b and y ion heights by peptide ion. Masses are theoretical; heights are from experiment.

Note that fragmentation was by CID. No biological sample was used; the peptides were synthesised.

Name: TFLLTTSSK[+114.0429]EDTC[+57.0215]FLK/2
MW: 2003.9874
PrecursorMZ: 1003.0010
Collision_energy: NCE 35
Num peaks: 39
362.207 430 b_3
407.265 170 y_3
475.292 210 b_4
547.298 30 b_9^2
567.296 250 y_4
576.339 120 b_5
577.779 40 y_8^2
621.295 20 y_9^2
664.811 90 y_10^2
668.344 739 y_5
669.333 200 b_11^2
677.387 90 b_6
715.335 110 y_11^2
719.857 50 b_12^2
764.419 40 b_7
765.859 450 y_12^2
783.371 549 y_6
799.872 70 b_13^2
822.401 819 y_13^2
851.451 80 b_8
873.406 70 b_14^2
878.943 949 y_14^2
912.413 859 y_7
929.948 190 b_15^2
952.477 180 y_15^2
1093.589 220 b_9
1154.551 649 y_8
1222.631 200 b_10
1241.583 729 y_9
1328.615 999 y_10
1337.658 310 b_11
1429.663 819 y_11
1438.706 120 b_12
1530.710 819 y_12
1598.737 70 b_13
1643.795 140 y_13
1745.805 140 b_14
1756.879 10 y_14
1858.889 130 b_15

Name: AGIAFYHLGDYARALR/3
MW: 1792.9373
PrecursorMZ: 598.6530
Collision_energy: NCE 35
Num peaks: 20
242.150 60 b_3
313.187 50 b_4
359.240 30 y_3
375.224 340 y_6^2
432.738 70 y_7^2
460.255 30 b_5
461.249 150 y_8^2
517.791 330 y_9^2
586.378 260 y_5
623.319 20 b_6
667.852 689 y_11^2
741.386 999 y_12^2
749.442 30 y_6
760.378 40 b_7
776.905 869 y_13^2
810.420 20 b_15^2
833.447 70 y_14^2
861.957 30 y_15^2
873.462 40 b_8
1045.510 90 b_10

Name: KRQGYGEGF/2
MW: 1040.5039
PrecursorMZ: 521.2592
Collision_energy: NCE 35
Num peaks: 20
166.086 112 y_1
223.108 225 y_2
285.203 123 b_2
317.177 22 b_5^2
345.688 45 b_6^2
352.150 11 y_3
409.172 56 y_4
410.209 999 b_7^2
413.262 67 b_3
438.720 494 b_8^2
457.212 79 y_8^2
470.283 67 b_4
572.235 45 y_5
629.257 34 y_6
633.347 281 b_5
690.368 157 b_6
757.315 67 y_7
819.411 213 b_7
876.432 67 b_8
913.416 168 y_8

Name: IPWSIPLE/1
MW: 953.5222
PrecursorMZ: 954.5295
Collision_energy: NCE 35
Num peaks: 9
358.197 90 y_3
397.223 128 b_3
471.281 51 y_4
484.255 423 b_4
597.340 999 b_5
694.392 38 b_6
744.393 26 y_6
807.476 141 b_7
841.445 102 y_7

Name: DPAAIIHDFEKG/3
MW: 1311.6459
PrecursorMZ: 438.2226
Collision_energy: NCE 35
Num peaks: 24
167.092 10 y_3^2
204.134 50 y_2
213.087 150 b_2
240.626 60 y_4^2
284.124 70 b_3
298.140 20 y_5^2
333.177 40 y_3
355.161 80 b_4
359.698 200 b_7^2
366.669 350 y_6^2
417.211 210 b_8^2
423.211 130 y_7^2
468.245 170 b_5
480.245 180 y_4
490.745 60 b_9^2
515.272 250 y_9^2
550.790 999 y_10^2
555.267 130 b_10^2
581.329 90 b_6
595.272 200 y_5
599.317 100 y_11^2
619.314 140 b_11^2
732.331 180 y_6
845.415 60 y_7

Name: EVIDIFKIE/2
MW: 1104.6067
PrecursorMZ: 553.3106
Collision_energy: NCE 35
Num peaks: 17
229.118 290 b_2
261.145 170 y_2
342.202 90 b_3
389.239 410 y_3
423.242 20 b_7^2
439.255 769 y_7^2
457.229 150 b_4
479.784 20 b_8^2
488.789 40 y_8^2
536.308 999 y_4
570.313 170 b_5
649.392 190 y_5
717.382 90 b_6
764.419 380 y_6
845.477 100 b_7
877.503 719 y_7
958.561 170 b_8

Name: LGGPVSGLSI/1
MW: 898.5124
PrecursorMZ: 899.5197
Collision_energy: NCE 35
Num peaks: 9
424.255 222 b_5
476.271 247 y_5
511.287 222 b_6
568.309 271 b_7
672.393 234 y_7
681.393 999 b_8
729.414 456 y_8
768.425 691 b_9
786.436 160 y_9

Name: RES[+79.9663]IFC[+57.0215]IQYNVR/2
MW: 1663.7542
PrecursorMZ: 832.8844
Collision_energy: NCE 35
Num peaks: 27
274.187 50 y_2
286.151 230 b_2
388.230 130 y_3
437.170 50 b_6^2
453.149 20 b_3
551.294 290 y_4
557.741 40 b_8^2
566.233 50 b_4
639.273 20 b_9^2
679.352 450 y_5
690.312 50 y_10^2
696.294 40 b_10^2
713.302 410 b_5
745.829 50 b_11^2
754.834 60 y_11^2
792.436 999 y_6
873.332 130 b_6
952.467 450 y_7
986.417 240 b_7
1099.535 849 y_8
1114.475 120 b_8
1212.619 500 y_9
1277.538 60 b_9
1379.618 240 y_10
1391.581 20 b_10
1490.650 90 b_11
1508.660 30 y_11